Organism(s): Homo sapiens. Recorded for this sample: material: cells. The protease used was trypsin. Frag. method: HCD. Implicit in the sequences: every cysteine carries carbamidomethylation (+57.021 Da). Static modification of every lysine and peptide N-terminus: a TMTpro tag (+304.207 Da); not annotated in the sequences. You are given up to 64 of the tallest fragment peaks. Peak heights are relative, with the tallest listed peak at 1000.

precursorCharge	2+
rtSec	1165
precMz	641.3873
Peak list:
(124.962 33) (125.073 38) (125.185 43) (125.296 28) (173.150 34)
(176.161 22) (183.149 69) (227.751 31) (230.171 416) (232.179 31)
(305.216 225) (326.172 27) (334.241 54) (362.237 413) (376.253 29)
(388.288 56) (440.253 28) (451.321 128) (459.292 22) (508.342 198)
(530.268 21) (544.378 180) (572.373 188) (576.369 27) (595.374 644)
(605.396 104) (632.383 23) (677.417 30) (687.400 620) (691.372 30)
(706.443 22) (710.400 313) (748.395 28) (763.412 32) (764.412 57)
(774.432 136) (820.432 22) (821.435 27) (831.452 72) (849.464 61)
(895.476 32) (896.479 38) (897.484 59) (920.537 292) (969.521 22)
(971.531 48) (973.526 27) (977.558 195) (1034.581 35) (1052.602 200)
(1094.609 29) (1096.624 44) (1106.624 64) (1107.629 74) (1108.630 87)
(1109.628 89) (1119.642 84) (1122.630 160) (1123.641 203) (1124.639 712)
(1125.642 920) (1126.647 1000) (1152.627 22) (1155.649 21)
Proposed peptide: GPEVSGK (confidence 75%) / APVDSGK (confidence 5%) / none of these (confidence 20%)
Measured neutral mass: 1280.760 Da
Peak annotations (top candidate):
451.32	y1
508.34	y2
595.37	y3
920.54	y6
362.24	b1
459.29	b2
687.40	b4
774.43	b5
831.45	b6
677.42	y4-NH3
334.24	a1
632.38	prec-H2O++
326.17	int. PEV
305.22	intact tag